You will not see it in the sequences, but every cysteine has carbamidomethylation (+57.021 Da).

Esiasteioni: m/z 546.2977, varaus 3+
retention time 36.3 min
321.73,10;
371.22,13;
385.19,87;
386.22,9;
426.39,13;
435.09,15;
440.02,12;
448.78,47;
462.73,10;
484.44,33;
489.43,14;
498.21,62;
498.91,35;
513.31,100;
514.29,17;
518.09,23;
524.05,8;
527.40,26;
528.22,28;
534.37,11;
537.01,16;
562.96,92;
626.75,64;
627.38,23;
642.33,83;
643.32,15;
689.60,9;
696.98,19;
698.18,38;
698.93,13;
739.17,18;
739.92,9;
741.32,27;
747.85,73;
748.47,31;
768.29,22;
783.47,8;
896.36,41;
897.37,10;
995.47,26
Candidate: AAVFHLEQVEQPLR
Estimated confidence: very strong
PTMs: none; Elemental formula: C74H117N21O21; Theoretical neutral mass: 1635.8733 Da; Error: -1.2 ppm; Explained intensity: 72%; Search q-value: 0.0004; Observed mass: 1635.871 Da; Specificity: one end was not made by the enzyme; Order taken from the database: F4-E7, P12-R14
Labelled peaks: 513.31 [y4]; 562.96 [b10 2+]; 385.19 [y3]; 642.33 [y5]; 747.85 [y12 2+]; 626.75 [b11 2+]; 498.21 [b9 2+]; 448.78 [b8 2+]; 896.36 [b8]; 698.18 [y11 2+]; 741.32 [y6]; 995.47 [b9]; 768.29 [b7]; 514.29 [y4 isotope]; 643.32 [y5 isotope]; 435.09 [y7 2+]; 489.43 [b9-H2O 2+]; 371.22 [y6 2+ or b4-H2O]; 897.37 [b8 isotope]; 321.73 [y5 2+]; 386.22 [y3 isotope]; 783.47 [y13 2+]

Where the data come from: Instrument: Orbitrap Fusion ETD (fragmentation by CID). Fragments were measured at unit resolution, so match them within 0.5 m/z. The peptides are synthetic standards.